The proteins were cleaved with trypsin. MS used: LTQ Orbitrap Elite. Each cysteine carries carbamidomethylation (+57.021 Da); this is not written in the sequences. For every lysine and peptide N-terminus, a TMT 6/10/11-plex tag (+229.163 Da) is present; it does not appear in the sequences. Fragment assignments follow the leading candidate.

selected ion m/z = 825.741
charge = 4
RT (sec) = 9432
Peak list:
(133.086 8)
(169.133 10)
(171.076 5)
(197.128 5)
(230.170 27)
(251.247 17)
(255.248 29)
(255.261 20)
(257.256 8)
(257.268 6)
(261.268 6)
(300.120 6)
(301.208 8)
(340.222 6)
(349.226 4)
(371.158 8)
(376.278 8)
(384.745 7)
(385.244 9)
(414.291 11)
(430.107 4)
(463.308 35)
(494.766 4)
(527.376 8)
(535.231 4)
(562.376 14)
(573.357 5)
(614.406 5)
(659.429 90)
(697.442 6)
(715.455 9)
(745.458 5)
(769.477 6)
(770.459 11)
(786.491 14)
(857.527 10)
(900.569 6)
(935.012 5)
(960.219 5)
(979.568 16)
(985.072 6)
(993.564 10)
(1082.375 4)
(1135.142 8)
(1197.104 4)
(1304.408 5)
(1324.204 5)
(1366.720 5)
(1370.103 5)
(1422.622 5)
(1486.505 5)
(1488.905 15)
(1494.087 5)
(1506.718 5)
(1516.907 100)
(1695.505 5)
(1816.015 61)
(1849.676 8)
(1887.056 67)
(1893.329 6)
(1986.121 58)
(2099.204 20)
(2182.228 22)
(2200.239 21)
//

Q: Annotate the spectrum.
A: {"y_1 +K": 376.28, "y_2 +S": 463.31, "y_3 +V": 562.38, "y_4 +P": 659.43, "y_6 +LQ": 900.57, "b_1 +A": 301.21, "b_2 +L": 414.29, "b_3 +I": 527.38, "b_4 +S": 614.41, "b_5 +T": 715.46, "b_6 +A": 786.49, "b_7 +A": 857.53, "b_11": 1516.91, "b_14 +PSD": 1816.02, "b_15 +A": 1887.06, "b_16 +V": 1986.12, "b_16^2+": 993.56, "b_17 +L": 2099.20, "b_18 +T": 2200.24, "y_5-H2O": 769.48, "y_5-NH3": 770.46, "y_5-H2O^2+": 385.24, "b_5-H2O": 697.44, "b_18-H2O": 2182.23, "b_19-H2O^2+": 1135.14, "a_11": 1488.91, "int PV-CO": 169.13, "int PV": 197.13, "int PSD": 300.12, "int PSDA": 371.16, "int SQK": 573.36, "tag ion": 230.17}

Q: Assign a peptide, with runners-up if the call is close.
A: ALISTAASSQKPSDAVLTSLLQPVSK, almost certain